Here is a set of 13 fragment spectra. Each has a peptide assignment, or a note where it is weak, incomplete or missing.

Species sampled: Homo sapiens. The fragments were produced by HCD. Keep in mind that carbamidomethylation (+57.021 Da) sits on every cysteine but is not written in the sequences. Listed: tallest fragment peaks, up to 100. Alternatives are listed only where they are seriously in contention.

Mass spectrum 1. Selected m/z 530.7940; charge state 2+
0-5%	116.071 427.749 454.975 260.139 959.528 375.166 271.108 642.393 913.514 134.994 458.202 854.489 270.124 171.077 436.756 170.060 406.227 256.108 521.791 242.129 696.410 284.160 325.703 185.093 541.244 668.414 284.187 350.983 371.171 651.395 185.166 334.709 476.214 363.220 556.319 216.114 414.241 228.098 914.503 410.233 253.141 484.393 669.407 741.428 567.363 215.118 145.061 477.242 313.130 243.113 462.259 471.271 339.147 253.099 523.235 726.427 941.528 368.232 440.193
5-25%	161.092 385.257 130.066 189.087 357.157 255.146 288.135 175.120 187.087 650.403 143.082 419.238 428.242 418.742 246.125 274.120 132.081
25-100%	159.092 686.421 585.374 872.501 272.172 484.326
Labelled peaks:
175.12: y1+
272.17: y2+
385.26: y3+
484.33: y4+
585.37: y5+
686.42: y6+
872.50: y7+
436.76: y7++
959.53: y8+
189.09: b2+
375.17: b3+
476.21: b4+
255.15: y2-NH3+
368.23: y3-NH3+
567.36: y5-H2O+
284.19: y5-H2O++
668.41: y6-H2O+
334.71: y6-H2O++
854.49: y7-H2O+
427.75: y7-H2O++
428.24: y7-NH3++
941.53: y8-H2O+
171.08: b2-H2O+
357.16: b3-H2O+
458.20: b4-H2O+
161.09: a2+
521.79: p-H2O++
246.13: int(SW-CO)
256.11: int(SW-H2O)
260.14: int(WT-CO)
270.12: int(WT-H2O)
274.12: int(SW)
288.14: int(WT)
159.09: Imm-W
ID: TSWTTVIPR
Probability correct: 0.99
Runners-up: none close

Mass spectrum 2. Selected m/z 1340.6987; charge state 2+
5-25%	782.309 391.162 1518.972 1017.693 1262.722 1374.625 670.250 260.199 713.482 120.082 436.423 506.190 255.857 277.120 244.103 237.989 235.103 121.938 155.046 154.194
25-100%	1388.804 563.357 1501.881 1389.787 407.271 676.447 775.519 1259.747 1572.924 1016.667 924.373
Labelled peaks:
260.20: y2+
407.27: y3+
563.36: y5+
676.45: y6+
775.52: y7+
1016.67: y10+
1259.75: y12+
1388.80: y13+
1501.88: y14+
1572.92: y15+
277.12: int(FE)
120.08: Imm-F
ID: VRFENFEDAALEENGLAVIGVFLK
Probability correct: 0.90
Runners-up: none close

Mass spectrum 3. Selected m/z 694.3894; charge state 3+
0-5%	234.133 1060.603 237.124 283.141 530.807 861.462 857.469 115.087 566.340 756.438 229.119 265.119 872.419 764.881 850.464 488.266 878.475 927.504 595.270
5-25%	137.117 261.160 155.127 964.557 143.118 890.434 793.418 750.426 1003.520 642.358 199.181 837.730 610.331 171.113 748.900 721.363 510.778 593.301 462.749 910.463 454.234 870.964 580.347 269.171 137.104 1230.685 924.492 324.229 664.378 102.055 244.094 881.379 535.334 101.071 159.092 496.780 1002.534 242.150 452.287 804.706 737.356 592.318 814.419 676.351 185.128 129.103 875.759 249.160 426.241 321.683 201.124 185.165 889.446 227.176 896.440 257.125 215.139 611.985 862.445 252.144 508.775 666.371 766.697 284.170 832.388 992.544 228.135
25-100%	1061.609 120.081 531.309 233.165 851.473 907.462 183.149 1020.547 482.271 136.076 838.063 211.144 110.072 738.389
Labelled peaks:
738.39: y6+
851.47: y7+
426.24: y7++
964.56: y8+
1061.61: y9+
531.31: y9++
454.23: b4+
610.33: b5+
1020.55: b9+
510.78: b9++
1230.69: b11+
721.36: y6-NH3+
592.32: b5-H2O+
593.30: b5-NH3+
1002.53: b9-H2O+
1003.52: b9-NH3+
101.07: a1+
283.14: int(GQP)
324.23: int(PIL)
120.08: Imm-F
ID: QPIN[Deamidated]RGQPKPILQKQSTF
Probability correct: 0.50
Runners-up: Q[Deamidated]PINRGQPKPILQKQSTF - 0.20; QPINRGQ[Deamidated]PKPILQKQSTF - 0.20
Positional isomers that this scan does not fully resolve.

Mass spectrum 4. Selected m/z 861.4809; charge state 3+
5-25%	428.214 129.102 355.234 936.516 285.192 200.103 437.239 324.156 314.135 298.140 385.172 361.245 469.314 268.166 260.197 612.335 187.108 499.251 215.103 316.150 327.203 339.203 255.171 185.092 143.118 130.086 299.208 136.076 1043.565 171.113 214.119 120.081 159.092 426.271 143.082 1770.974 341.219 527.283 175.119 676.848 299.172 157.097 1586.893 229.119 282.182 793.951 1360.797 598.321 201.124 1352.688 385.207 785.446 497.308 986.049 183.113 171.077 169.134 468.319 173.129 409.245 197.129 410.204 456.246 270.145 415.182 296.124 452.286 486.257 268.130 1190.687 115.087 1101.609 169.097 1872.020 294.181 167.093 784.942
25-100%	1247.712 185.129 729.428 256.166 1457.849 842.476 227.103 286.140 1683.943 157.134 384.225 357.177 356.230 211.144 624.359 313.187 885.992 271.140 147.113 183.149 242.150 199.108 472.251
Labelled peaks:
1247.71: y11+
624.36: y11++
1360.80: y12+
1457.85: y13+
729.43: y13++
1586.89: y14+
793.95: y14++
1683.94: y15+
842.48: y15++
1770.97: y16+
885.99: y16++
1872.02: y17+
936.52: y17++
986.05: y18++
1043.57: y19++
185.13: b2+
256.17: b3+
327.20: b4+
384.23: b5+
497.31: b6+
612.34: b7+
356.23: y3-H2O+
784.94: y14-H2O++
157.13: a2+
299.21: a4+
469.31: a6+
115.09: int(AA-CO)
143.08: int(AA)
143.12: int(GL-CO)
157.10: int(SP-CO)
171.11: int(GL)
173.13: int(VT-CO)
183.11: int(VT-H2O)
183.15: int(PL-CO)
185.09: int(SP)
187.11: int(DV-CO)
199.11: int(PT)
200.10: int(AAG)
201.12: int(VT)
211.14: int(PL)
214.12: int(AAA)
215.10: int(DV)
227.10: int(PE)
229.12: int(LD)
242.15: int(AGL)
271.14: int(AAAG)
286.14: int(GLD)
296.12: int(SPE-H2O)
298.14: int(DVT-H2O)
313.19: int(AAGL)
314.14: int(SPE)
316.15: int(DVT)
324.16: int(PEP)
357.18: int(AGLD)
385.21: int(GLDV)
409.25: int(PLPT)
415.18: int(TSPE)
437.24: int(PEPL)
785.45: y14-H2O++ isotope
ID: IAAAGLDVTSPEPLPTNHPLLTLKN
Probability correct: 0.98
Runners-up: none close

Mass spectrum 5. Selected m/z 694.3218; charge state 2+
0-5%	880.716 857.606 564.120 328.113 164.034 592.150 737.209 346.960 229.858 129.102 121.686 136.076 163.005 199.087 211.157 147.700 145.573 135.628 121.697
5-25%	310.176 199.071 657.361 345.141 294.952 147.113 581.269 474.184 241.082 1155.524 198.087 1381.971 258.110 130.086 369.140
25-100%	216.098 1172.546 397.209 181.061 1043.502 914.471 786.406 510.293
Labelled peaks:
147.11: y1+
310.18: y2+
397.21: y3+
510.29: y4+
657.36: y5+
786.41: y6+
914.47: y7+
1043.50: y8+
1172.55: y9+
216.10: b2+
345.14: b3+
474.18: b4+
129.10: y1-H2O+
130.09: y1-NH3+
1155.52: y9-NH3+
198.09: b2-H2O+
199.07: b2-NH3+
328.11: b3-NH3+
258.11: int(QE)
136.08: Imm-Y
ID: SQEEQEFLSYK
Probability correct: 0.99
Runners-up: none close

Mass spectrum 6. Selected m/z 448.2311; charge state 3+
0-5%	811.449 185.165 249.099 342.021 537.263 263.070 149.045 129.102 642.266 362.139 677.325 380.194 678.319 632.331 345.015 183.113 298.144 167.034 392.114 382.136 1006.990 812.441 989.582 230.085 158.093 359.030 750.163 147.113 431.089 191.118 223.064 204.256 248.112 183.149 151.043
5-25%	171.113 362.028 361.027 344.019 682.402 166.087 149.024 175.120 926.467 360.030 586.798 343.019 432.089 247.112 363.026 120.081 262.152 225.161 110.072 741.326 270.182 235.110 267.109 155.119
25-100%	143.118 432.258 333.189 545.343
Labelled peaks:
175.12: y1+
262.15: y2+
333.19: y3+
432.26: y4+
545.34: y5+
682.40: y6+
811.45: y7+
926.47: y8+
537.26: y9++
586.80: y10++
171.11: b2+
270.18: b3+
158.09: y1-NH3+
143.12: a2+
247.11: int(VM[Oxidation])
249.10: int(EH-H2O)
263.07: int(M[Oxidation]D)
267.11: int(EH)
362.14: int(VM[Oxidation]D)
380.19: int(EHL)
382.14: int(DEH)
392.11: int(M[Oxidation]DE)
110.07: Imm-H
ID: GLVM[Oxidation]DEHLVASR
Probability correct: 0.99
Runners-up: none close

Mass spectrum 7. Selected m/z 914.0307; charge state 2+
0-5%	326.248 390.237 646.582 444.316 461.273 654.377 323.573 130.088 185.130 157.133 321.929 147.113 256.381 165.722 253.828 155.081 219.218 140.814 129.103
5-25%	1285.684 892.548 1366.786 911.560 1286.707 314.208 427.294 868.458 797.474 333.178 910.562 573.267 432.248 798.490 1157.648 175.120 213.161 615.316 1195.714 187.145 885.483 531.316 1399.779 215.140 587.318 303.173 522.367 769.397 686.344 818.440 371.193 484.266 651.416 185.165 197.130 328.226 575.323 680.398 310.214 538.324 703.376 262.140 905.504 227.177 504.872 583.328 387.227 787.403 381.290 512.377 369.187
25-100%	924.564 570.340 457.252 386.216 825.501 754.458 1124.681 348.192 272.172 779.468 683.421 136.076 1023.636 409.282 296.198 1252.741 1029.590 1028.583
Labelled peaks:
175.12: y1+
272.17: y2+
386.22: y3+
457.25: y4+
570.34: y5+
683.42: y6+
754.46: y7+
825.50: y8+
924.56: y9+
1023.64: y10+
1124.68: y11+
1195.71: y12+
1252.74: y13+
1366.79: y14+
185.13: b2+
348.19: b3+
461.27: b4+
575.32: b5+
703.38: b7+
369.19: y3-NH3+
615.32: b6-NH3+
686.34: b7-NH3+
787.40: b8-NH3+
885.48: b9-H2O+
157.13: a2+
227.18: int(LI)
390.24: int(LYL)
136.08: Imm-Y
ID: ALYLNGATVVAALIANPR
Probability correct: 0.99
Runners-up: none close

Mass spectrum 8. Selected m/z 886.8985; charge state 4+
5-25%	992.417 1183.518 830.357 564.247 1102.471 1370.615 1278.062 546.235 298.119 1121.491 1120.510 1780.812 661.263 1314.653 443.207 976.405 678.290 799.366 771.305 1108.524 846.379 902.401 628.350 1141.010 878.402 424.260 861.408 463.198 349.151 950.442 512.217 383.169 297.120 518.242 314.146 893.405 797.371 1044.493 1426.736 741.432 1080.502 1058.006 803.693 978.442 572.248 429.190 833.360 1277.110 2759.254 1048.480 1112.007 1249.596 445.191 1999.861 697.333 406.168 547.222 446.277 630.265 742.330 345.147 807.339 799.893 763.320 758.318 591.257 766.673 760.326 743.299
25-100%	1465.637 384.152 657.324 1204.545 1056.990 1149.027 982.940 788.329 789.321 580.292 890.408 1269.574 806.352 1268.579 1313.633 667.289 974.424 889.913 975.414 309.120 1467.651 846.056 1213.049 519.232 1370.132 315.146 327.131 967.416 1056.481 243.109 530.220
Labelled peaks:
345.15: y2+
530.22: y4+
667.29: y5+
830.36: y6+
967.42: y7+
1465.64: y11+
797.37: y12++
861.41: y13++
889.91: y14++
982.94: y15++
1056.48: y16++
1120.51: y17++
1149.03: y18++
1213.05: y19++
1277.11: y20++
1370.13: y21++
564.25: b5+
678.29: b6+
806.35: b7+
992.42: b8+
1048.48: b25+++
512.22: y4-H2O+
1112.01: y17-NH3++
1204.55: y19-NH3++
1268.58: y20-NH3++
327.13: b3-NH3+
383.17: b4-H2O+
384.15: b4-NH3+
546.24: b5-H2O+
547.22: b5-NH3+
661.26: b6-NH3+
788.33: b7-H2O+
789.32: b7-NH3+
974.42: b8-H2O+
975.41: b8-NH3+
1102.47: b9-H2O+
1080.50: b18-NH3++
243.11: int(NQ)
314.15: int(QQG)
315.15: int(QW)
349.15: int(QGY)
429.19: int(NQW)
443.21: int(QWQ)
463.20: int(QGYN)
890.41: y14++ isotope
1056.99: y16++ isotope
ID: QSQGYNQWQQGQFWGQKPWSQHYHQGYY
Probability correct: 0.99
Runners-up: none close

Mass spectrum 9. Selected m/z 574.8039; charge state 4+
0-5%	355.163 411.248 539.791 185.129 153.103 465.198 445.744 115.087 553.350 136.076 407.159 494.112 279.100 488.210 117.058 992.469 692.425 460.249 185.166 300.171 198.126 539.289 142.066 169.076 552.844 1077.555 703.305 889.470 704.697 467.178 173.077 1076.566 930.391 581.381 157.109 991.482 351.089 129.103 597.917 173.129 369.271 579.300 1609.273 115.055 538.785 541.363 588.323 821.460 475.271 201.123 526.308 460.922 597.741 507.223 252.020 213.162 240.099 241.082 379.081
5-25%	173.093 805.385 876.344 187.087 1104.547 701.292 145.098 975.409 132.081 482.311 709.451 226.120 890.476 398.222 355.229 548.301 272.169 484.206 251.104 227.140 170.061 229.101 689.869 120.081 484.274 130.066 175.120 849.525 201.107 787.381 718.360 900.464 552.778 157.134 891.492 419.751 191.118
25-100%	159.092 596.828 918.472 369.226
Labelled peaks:
175.12: y1+
541.36: y4+
709.45: y6+
355.23: y6++
419.75: y7++
484.27: y8++
548.30: y9++
596.83: y10++
398.22: y10+++
689.87: y11++
460.25: y11+++
704.70: y17+++
185.13: b2+
718.36: b6+
805.39: b7+
918.47: b8+
1104.55: b9+
552.78: b9++
157.11: y1-H2O+
411.25: y3-NH3+
692.43: y6-NH3+
821.46: y7-NH3+
475.27: y8-H2O++
539.79: y9-NH3++
787.38: b7-H2O+
900.46: b8-H2O+
157.13: a2+
890.48: a8+
173.13: int(SI-CO)
198.13: int(PQ-CO)
201.12: int(SI)
226.12: int(PQ)
300.17: int(IW)
355.16: int(PQE)
484.21: int(PQEE)
120.08: Imm-F
159.09: Imm-W
ID: LAFRDDSIWPQEEPAIRPR
Probability correct: 0.99
Runners-up: none close

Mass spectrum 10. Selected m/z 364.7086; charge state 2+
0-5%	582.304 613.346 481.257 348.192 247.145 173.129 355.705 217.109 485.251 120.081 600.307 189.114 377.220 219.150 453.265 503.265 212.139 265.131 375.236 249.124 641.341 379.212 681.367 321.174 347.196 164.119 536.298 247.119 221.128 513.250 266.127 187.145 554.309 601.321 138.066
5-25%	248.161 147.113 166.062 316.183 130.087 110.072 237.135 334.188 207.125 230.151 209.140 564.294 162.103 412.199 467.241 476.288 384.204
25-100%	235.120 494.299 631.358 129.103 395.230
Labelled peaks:
147.11: y1+
248.16: y2+
395.23: y3+
494.30: y4+
631.36: y5+
316.18: y5++
235.12: b2+
334.19: b3+
481.26: b4+
582.30: b5+
129.10: y1-H2O+
130.09: y1-NH3+
230.15: y2-H2O+
377.22: y3-H2O+
476.29: y4-H2O+
613.35: y5-H2O+
217.11: b2-H2O+
564.29: b5-H2O+
207.13: a2+
453.27: a4+
554.31: a5+
355.71: p-H2O++
209.14: int(HV-CO)
219.15: int(VF-CO)
221.13: int(FT-CO)
237.14: int(HV)
247.15: int(VF)
249.12: int(FT)
348.19: int(VFT)
384.20: int(HVF)
485.25: int(HVFT)
110.07: Imm-H
120.08: Imm-F
ID: PHVFTK
Probability correct: 0.98
Runners-up: none close

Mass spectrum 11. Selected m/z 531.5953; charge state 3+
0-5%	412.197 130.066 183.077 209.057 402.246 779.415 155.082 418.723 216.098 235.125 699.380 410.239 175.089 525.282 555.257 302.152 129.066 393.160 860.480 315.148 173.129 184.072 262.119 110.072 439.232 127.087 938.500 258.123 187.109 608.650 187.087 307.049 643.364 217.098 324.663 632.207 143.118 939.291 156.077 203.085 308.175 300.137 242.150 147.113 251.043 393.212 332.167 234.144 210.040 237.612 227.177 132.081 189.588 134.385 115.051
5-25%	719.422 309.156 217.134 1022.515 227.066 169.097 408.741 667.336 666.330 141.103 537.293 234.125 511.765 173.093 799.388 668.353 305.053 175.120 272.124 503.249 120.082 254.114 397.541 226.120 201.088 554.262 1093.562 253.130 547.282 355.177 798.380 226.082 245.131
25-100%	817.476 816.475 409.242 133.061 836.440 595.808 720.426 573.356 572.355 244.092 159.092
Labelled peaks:
156.08: y1+
253.13: y2+
537.29: y4+
666.33: y5+
779.42: y6+
836.44: y7+
418.72: y7++
1022.52: y8+
511.77: y8++
1093.56: y9+
547.28: y9++
595.81: y10++
201.09: b2+
272.12: b3+
324.66: y5-H2O++
503.25: y8-NH3++
183.08: b2-H2O+
254.11: b3-H2O+
173.09: a2+
300.14: int(AMP)
315.15: int(AWG)
355.18: int(PAW)
412.20: int(PAWG)
525.28: int(PAWGL)
110.07: Imm-H
159.09: Imm-W
ID: EAAMPAWGLEQRPH
Probability correct: 0.99
Runners-up: none close
Likely also present: DQPFGIQVR, charge 2, m/z 530.28; its peaks: y1+ 175.12, b2+ 244.09, y3+ 402.25, y5+ 572.36, y6+ 719.42, y7+ 816.48

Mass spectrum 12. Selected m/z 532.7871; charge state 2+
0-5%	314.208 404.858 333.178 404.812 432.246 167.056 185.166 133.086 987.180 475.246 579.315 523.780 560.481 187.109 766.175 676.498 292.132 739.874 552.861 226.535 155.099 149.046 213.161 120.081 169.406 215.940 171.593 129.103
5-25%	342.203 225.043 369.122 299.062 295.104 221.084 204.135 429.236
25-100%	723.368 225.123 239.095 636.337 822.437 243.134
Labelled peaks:
204.14: y2+
333.18: y3+
432.25: y4+
579.32: y5+
636.34: y6+
723.37: y7+
822.44: y8+
243.13: b2+
342.20: b3+
429.24: b4+
129.10: y1-H2O+
187.11: y2-NH3+
225.12: b2-H2O+
314.21: a3+
523.78: p-H2O++
185.17: int(LV-CO)
213.16: int(LV)
292.13: int(SGF)
120.08: Imm-F
ID: [Acetyl]-SLVSGFVEGK
Probability correct: 0.99
Runners-up: none close

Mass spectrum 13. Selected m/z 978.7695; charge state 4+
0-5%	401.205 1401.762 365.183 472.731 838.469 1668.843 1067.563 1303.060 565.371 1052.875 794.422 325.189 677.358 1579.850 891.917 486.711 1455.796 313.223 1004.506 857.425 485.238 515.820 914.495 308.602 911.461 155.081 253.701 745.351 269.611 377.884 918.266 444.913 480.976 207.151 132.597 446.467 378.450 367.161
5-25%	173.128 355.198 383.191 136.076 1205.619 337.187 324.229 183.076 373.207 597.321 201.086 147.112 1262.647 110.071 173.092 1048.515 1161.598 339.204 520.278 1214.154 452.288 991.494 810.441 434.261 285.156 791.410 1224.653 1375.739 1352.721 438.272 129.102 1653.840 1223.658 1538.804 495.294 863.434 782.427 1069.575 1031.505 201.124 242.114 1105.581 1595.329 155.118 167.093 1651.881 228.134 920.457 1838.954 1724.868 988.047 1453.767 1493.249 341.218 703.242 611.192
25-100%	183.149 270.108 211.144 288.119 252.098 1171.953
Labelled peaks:
791.41: y7+
920.46: y8+
1048.52: y9+
1161.60: y10+
1262.65: y11+
1375.74: y12+
1538.80: y13+
1653.84: y14+
1724.87: y15+
201.09: b2+
288.12: b3+
401.21: b4+
838.47: b8+
1031.51: y9-NH3+
183.08: b2-H2O+
270.11: b3-H2O+
383.19: b4-H2O+
173.09: a2+
285.16: int(ING)
324.23: int(IPI)
339.20: int(PIQ)
341.22: int(IIN)
438.27: int(PIIN)
452.29: int(PIQI)
495.29: int(PIING)
110.07: Imm-H
136.08: Imm-Y
ID: EASIPIINGLSDLYHPIQILADYLTLQEHYSSLKG
Probability correct: 0.90
Runners-up: none close